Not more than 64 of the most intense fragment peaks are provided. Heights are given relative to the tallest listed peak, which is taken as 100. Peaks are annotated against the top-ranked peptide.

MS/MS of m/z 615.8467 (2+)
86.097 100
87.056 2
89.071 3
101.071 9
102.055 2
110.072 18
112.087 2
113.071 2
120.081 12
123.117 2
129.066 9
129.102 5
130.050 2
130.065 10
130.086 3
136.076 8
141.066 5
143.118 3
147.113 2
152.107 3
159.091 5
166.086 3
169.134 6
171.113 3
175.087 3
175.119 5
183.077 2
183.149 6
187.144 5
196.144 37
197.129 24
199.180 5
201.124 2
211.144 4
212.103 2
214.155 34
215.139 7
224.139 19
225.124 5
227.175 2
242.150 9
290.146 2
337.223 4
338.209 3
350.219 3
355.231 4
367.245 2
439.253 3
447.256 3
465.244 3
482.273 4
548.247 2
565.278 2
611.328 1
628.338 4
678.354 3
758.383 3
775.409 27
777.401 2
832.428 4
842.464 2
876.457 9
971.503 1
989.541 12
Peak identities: y1 at 166.086 | y4 at 565.278 | y5 at 678.354 | y6 at 775.409 | y7 at 876.457 | y8 at 989.541 | b2 at 242.150 | b3 at 355.231 | y4-NH3 at 548.247 | y6-NH3 at 758.383 | b2-H2O at 224.139 | b2-NH3 at 225.124 | b3-H2O at 337.223 | b3-NH3 at 338.209 | b4-NH3 at 439.253 | a1 at 101.071 | a2 at 214.155 | internal PL-CO at 183.149 | internal LT-CO at 187.144 | internal LT-H2O at 197.129 | internal LL-CO at 199.180 | internal PL at 211.144 | internal LT at 215.139 | internal LL at 227.175 | internal PLR at 367.245 | internal PLRD at 482.273 | imm. L/I at 86.097 | imm. R-NH3 at 112.087 | imm. F at 120.081
Matches:
1) QLLTPLRDQF, 0.99
Modified residues: none; Formula: C56H91N15O16; Calculated monoisotopic mass: 1229.6768 Da; Error: +1.6 ppm; Share of listed intensity explained: 65%; Neutral mass: 1229.679 Da; Termini: one end was not made by the enzyme; Residues the ladder does not order: Q1-L2, R7-Q9

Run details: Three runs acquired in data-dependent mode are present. Protease for the digest: trypsin. Acquired with HCD fragmentation.